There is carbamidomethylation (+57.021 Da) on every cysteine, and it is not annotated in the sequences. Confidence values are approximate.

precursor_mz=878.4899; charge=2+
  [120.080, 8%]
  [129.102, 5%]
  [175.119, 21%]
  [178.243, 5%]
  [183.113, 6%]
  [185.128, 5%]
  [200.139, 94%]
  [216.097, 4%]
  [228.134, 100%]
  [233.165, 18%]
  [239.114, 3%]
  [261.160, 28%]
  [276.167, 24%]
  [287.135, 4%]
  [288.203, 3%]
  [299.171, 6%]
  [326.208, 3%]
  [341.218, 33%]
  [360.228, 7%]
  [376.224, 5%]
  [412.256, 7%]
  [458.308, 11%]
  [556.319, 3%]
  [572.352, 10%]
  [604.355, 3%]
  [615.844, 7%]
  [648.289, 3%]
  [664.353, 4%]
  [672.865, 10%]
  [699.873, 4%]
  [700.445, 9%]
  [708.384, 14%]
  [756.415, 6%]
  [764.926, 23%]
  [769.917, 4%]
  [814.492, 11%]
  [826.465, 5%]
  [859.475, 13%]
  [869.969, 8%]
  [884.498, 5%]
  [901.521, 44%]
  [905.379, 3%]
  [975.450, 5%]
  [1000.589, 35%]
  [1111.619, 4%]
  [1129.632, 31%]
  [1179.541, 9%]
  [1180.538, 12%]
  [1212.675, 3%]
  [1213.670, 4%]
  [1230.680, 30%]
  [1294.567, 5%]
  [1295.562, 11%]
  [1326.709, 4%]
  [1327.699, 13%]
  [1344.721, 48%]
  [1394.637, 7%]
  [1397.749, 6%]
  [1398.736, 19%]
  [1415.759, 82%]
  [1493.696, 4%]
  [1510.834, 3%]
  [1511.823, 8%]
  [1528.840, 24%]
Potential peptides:
1. NIIANTEVSNKNGLLR 70%
2. NIIANTEVSNKNGLIR 30%
Measured neutral mass: 1754.965 Da
Peak annotations for the first candidate:
y1 +R: 175.119
y2 +L: 288.203
y4 +GL: 458.308
y5 +N: 572.352
y6 +K: 700.445
y7 +N: 814.492
y8 +S: 901.521
y9 +V: 1000.589
y10 +E: 1129.632
y11 +T: 1230.680
y11(2+): 615.844
y12 +N: 1344.721
y12(2+): 672.865
y13 +A: 1415.759
y13(2+): 708.384
y14 +I: 1528.840
y14(2+): 764.926
b2 +NI: 228.134
b3 +I: 341.218
b4 +A: 412.256
y8-17: 884.498
y10-18: 1111.619
y10-18(2+): 556.319
y11-18: 1212.675
y12-18: 1326.709
y12-17: 1327.699
y12-17(2+): 664.353
y13-18: 1397.749
y13-17: 1398.736
y13-17(2+): 699.873
y14-18: 1510.834
y14-17: 1511.823
y14-17(2+): 756.415
a2: 200.139
precursor-17(2+): 869.969
internal-IA: 185.128
internal-NT: 216.097
internal-ANT: 287.135
internal-IAN: 299.171
y11-18 M+1: 1213.670

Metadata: Source organism: Prevotella intermedia ATCC 25611 = DSM 20706. Sample details: strain: ATCC 25611; medium: brain-heart infusion and tryptic soy broth with hemin, vitamin K and cysteine; time: 24 h growth. Digestion was done with trypsin. Mass spectrometer: Orbitrap Fusion Lumos.